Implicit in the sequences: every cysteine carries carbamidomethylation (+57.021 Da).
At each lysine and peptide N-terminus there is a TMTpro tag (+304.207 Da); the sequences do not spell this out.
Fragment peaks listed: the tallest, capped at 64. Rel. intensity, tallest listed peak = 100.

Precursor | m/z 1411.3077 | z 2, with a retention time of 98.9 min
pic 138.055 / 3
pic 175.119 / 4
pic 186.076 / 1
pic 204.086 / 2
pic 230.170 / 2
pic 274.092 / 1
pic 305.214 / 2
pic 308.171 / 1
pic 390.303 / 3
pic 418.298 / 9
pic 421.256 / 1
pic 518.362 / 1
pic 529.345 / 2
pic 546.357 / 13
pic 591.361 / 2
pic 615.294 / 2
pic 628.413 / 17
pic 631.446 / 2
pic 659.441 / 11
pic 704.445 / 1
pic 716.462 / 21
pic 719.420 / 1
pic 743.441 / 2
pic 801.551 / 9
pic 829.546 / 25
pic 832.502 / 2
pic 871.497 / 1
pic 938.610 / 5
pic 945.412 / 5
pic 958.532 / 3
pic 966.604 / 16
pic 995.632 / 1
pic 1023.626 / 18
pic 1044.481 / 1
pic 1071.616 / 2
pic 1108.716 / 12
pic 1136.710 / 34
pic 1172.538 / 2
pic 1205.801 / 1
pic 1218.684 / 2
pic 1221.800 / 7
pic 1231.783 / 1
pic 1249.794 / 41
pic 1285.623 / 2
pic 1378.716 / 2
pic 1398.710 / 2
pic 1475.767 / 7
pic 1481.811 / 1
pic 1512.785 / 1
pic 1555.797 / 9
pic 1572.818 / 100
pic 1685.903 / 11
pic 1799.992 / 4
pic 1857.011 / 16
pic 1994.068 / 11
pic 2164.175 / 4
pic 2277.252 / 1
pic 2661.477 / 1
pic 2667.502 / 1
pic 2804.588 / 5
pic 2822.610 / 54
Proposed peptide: LQLGIHGLIPPCFLSQDVQLLR
Match confidence: confident
Next best: none close
Formula: C123[13C]7H214N32[15N]2O33S
Calculated mass: 2820.6009 Da
Mass error: -0.0 ppm
Bond coverage: 19 of 21
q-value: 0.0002
Measured neutral mass: 2820.601 Da
Residues the ladder does not order: Q19-L21
Interpreted peaks: 175.119 = y1 | 529.345 = y4 | 628.413 = y5 | 743.441 = y6 | 871.497 = y7 | 958.532 = y8 | 1071.616 = y9 | 1218.684 = y10 | 1378.716 = y11 | 1475.767 = y12 | 1572.818 = y13 | 1685.903 = y14 | 418.298 = b1 | 546.357 = b2 | 659.441 = b3 | 716.462 = b4 | 829.546 = b5 | 966.604 = b6 | 1023.626 = b7 | 1136.710 = b8 | 1249.794 = b9 | 1555.797 = y13-NH3 | 1231.783 = b9-H2O | 390.303 = a1 | 518.362 = a2 | 631.446 = a3 | 801.551 = a5 | 938.610 = a6 | 995.632 = a7 | 1108.716 = a8 | 1221.800 = a9 | 308.171 = int. GIH | 421.256 = int. LGIH | 615.294 = int. PPCFL | 305.214 = cleaved tag

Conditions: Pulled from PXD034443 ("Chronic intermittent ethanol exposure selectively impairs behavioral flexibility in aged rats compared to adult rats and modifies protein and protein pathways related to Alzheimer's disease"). Sampled organism(s): Rattus norvegicus. Sample details: material: hippocampus; time: young adult (8 weeks old at start); tmt mix: ethanol gavage and water gavage rats; fraction: 24. Digest: trypsin. Acquired on Q Exactive HF.